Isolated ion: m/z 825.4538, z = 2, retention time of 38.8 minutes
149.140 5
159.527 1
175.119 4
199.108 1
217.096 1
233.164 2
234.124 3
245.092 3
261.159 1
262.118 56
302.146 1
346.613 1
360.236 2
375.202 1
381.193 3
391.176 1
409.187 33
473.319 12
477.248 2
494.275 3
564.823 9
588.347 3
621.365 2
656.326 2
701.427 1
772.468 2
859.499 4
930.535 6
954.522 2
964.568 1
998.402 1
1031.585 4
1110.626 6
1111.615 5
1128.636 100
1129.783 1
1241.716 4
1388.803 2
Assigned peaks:
175.119 y1
360.236 y3
473.319 y4
588.347 y5
701.427 y6
772.468 y7
859.499 y8
930.535 y9
1031.585 y10
1128.636 y11
564.823 y11 2+
1241.716 y12
621.365 y12 2+
262.118 b2
409.187 b3
1110.626 y11-H2O
1111.615 y11-NH3
245.092 b2-NH3
391.176 b3-H2O
234.124 a2
381.193 a3
199.108 internal-PT
233.164 internal-FI-CO
261.159 internal-FI
375.202 internal-NFI
Peptide call: FNFIPTASALDIGKR
How sure: confident
Mods: none; Precursor mass error: -0.4 ppm; Cleavages seen: 12 of 14; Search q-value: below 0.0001; Source protein: T9SS type A sorting domain-containing protein (Fjoh_3777, A5FDD4); Protein positions: 688-702; Taxon: Flavobacterium johnsoniae

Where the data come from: The material is from Flavobacterium johnsoniae UW101. Recorded for this sample: strain: UW101; extract: SDS-PAGE gel bands, trypsin digest. The protease used was trypsin. The experiment used Orbitrap Fusion Lumos as its mass spectrometer.